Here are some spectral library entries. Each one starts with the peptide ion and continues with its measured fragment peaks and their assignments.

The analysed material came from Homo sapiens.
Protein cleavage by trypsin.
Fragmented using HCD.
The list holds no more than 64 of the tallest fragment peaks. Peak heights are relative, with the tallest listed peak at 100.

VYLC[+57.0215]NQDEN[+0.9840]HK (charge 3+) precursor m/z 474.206
102.055 26 immonium E
104.053 10
110.071 12 immonium H
112.076 6
120.081 31
129.066 4
129.102 38 y_1-H2O
130.050 9
130.086 28 y_1-NH3
131.118 15
133.043 5 immonium C(cam)
133.061 17
136.065 5
136.076 100 immonium Y
141.102 4
144.081 10
147.113 44 y_1
157.133 5
183.112 5
187.071 10
187.107 4
197.127 5
199.180 6
201.123 69
204.134 5
229.118 21
235.143 41 a_2
241.081 11
246.181 6
249.159 10
258.145 9
258.170 4
259.092 4
262.140 11
263.138 12 b_2
266.160 11 y_2-H2O
267.115 5
276.154 5
279.136 10
283.143 10
284.172 30 y_2
349.171 6
375.222 4
386.177 13
399.196 5 y_3
441.544 4
486.253 16
504.266 61
514.688 5 y_8-NH3²⁺
523.203 16 y_8²⁺
571.237 4 y_9-NH3²⁺
579.741 6 y_9²⁺
580.257 12
625.251 4 y_5-H2O
636.268 12
643.265 4 y_5
655.337 4
661.275 4 y_10²⁺
678.297 4
732.371 4
800.344 5
818.399 6
885.364 14 y_7
1045.396 4 y_8
Estimated confidence: 0.90

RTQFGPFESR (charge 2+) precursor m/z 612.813
101.072 2 immonium Q
110.072 14
112.088 10 immonium R-NH3
113.071 2
115.087 5
116.071 1
120.081 5 immonium F
129.066 5
129.103 6
130.062 5
130.087 1
136.076 2
140.082 3
147.113 3
157.109 12 y_1-H2O
158.093 11 y_1-NH3
169.134 2
171.113 2
175.119 24 y_1
178.054 4
195.077 2
197.129 3
212.104 4
213.135 4
240.098 8
245.125 9 y_2-NH3
261.156 2
262.152 100 y_2
341.146 2
356.157 3
357.068 3
386.216 3 b_3
394.442 2
488.262 1
505.290 3 a_4
533.284 8 b_4
563.306 1
590.306 13 b_5
590.797 5
595.292 5
603.807 14 prec-H2O²⁺
604.297 37 prec-NH3²⁺
618.289 1 y_5-NH3
635.316 3 y_5
692.337 8 y_6
722.276 3
722.315 3
749.372 1
782.429 2
806.433 6 a_7
817.399 1 b_7-NH3
834.428 13 b_7
839.407 7 y_7
915.471 4
918.450 3
935.474 15 a_8
946.443 6 b_8-NH3
950.439 1 y_8-NH3
963.470 72 b_8
967.465 7 y_8
1022.508 5 a_9
1050.504 13 b_9
1068.513 17 y_9
1165.562 6
Estimated confidence: 0.99